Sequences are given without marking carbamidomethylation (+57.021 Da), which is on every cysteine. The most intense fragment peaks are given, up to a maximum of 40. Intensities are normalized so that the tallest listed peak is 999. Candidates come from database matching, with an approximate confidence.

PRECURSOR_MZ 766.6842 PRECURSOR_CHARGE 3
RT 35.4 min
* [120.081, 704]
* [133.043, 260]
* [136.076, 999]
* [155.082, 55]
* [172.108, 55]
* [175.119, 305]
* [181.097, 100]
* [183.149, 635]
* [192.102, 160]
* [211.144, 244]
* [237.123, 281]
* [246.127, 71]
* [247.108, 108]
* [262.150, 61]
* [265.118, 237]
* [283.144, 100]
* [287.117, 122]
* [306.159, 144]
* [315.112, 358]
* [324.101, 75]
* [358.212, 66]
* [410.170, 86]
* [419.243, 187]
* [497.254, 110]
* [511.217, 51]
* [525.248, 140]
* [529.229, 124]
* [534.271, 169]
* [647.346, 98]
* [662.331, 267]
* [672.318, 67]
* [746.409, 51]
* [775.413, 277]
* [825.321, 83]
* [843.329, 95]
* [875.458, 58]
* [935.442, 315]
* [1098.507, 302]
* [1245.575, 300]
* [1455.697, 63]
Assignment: YTYTPGCPIFYCLQDIMR
Estimated confidence: secure, 99%
PTMs: only the fixed ones | Protein: Krev interaction trapped protein 1 (KRIT1, O00522) | Protein positions: 123-140 | Neutral mass: 2297.031 Da | Order taken from the database: Y1-T2, Y3-T4, P5-C7, P8-I9
Interpreted peaks:
136.08	imm Y
120.08	imm F
183.15	int(PI-CO)
315.11	int(PGC)
935.44	y7
175.12	y1
1098.51	y8
1245.58	y9
237.12	a2
775.41	y6
662.33	y5
133.04	imm C(cam)
211.14	int(PI)
265.12	b2
419.24	y3
534.27	y4
306.16	y2
525.25	int(PGCPI)
529.23	b4
247.11	b2-H2O
843.33	b7
410.17	b3-H2O
825.32	b7-H2O
324.10	int(YC)
672.32	int(PGCPIF)
358.21	int(PIF)
155.08	int(PG)
511.22	b4-H2O

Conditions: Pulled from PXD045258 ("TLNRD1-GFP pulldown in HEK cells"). The sample was taken from Homo sapiens. Conditions of this sample: strain: HEK293T; material: cell lysate; genotype: transient expression of GFP-TLNRD1; treatment: GFP-TLNRD1 bait; medium: DMEM with 10% fetal bovine serum; extract: GFP-Trap pulldown. Protease used: trypsin. Instrument: Orbitrap Fusion Lumos, HCD.